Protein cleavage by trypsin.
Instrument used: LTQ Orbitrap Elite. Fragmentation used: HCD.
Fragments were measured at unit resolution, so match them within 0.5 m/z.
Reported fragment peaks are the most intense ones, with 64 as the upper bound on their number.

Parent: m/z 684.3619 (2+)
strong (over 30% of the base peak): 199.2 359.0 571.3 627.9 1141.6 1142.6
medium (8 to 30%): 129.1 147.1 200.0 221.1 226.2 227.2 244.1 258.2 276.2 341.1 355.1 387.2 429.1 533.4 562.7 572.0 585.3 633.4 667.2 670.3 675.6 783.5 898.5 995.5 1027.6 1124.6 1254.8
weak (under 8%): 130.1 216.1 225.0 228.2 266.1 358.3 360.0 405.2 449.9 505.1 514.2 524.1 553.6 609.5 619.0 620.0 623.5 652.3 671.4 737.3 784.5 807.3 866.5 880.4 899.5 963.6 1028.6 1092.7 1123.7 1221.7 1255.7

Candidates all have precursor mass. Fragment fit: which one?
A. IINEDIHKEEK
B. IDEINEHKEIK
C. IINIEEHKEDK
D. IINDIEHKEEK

The peptide is IINEDIHKEEK (A). Count of matched b and y ions: 20 for A, 7 for B, 11 for C and 16 for D.

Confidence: confident, 99%
Matched peaks: 199.2 a2, 1141.6 y9, 571.3 y9++, 627.9 y10++, 1142.6 y9 iso1, 670.3 y5, 227.2 b2, 533.4 y4, 898.5 y7, 675.6 p-H2O++, 783.5 y6, 1027.6 y8, 129.1 y1-H2O, 1124.6 y9-NH3, 387.2 y3-H2O, 258.2 y2-H2O, 585.3 b5, 147.1 y1, 276.2 y2, 1254.8 y10, 1028.6 y8 iso1, 405.2 y3, 784.5 y6 iso1, 899.5 y7 iso1, 1092.7 b9, 963.6 b8, 671.4 y5 iso1, 1221.7 b10, 1255.7 y10 iso1, 449.9 y7++, 652.3 y5-H2O, 1123.7 y9-H2O, 514.2 y8++